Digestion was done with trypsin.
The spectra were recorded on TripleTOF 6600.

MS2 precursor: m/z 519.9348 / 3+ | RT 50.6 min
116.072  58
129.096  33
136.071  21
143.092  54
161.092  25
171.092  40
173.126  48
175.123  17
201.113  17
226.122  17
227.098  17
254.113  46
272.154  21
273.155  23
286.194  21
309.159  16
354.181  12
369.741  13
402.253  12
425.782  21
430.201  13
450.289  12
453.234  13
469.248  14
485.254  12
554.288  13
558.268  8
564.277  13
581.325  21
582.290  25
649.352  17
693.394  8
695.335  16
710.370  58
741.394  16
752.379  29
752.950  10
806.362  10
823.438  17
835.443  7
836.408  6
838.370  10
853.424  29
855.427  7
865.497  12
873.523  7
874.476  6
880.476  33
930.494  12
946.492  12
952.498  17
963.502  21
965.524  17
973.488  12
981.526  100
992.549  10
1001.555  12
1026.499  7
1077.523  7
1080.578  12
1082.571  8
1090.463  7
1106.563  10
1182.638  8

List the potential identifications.
STSTTVTGIEMFRK (prob. 99%)

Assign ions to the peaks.
161.092: a2
286.194: y2-NH3
450.289: y3
581.325: y4
710.370: y5
880.476: y7
963.502: y8-H2O
981.526: y8
1080.578: y9

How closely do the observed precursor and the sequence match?
Against the calculated m/z of 519.9362, the error is -2.7 ppm.

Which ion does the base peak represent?
Ion: y8. m/z: 981.526. Corresponds to the last 8 residues (TGIEMFRK), charge 1+.

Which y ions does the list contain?
y3, y4, y5, y7, y8 and y9.

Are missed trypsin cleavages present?
1 skipped, after R13.